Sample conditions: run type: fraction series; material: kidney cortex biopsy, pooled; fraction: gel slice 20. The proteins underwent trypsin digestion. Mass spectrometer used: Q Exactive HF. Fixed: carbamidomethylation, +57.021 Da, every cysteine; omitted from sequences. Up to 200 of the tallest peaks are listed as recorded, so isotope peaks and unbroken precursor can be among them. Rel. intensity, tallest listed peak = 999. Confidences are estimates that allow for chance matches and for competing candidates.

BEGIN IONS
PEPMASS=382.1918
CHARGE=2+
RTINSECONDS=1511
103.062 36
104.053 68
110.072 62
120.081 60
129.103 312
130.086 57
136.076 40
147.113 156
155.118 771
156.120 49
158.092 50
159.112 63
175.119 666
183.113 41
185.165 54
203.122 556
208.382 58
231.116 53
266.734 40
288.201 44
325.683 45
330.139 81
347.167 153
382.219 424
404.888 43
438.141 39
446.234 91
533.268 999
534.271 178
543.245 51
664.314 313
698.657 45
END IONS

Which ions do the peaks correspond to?
104.053: imm. M
158.092: y1-NH3
175.119: y1
203.122: a2
231.116: b2
330.139: y3-NH3
347.167: y3
446.234: y4
533.268: y5
534.271: y5 M+1
664.314: y6

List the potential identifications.
- VMSVGDR | 99%

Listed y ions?
y1, y3, y4, y5 and y6.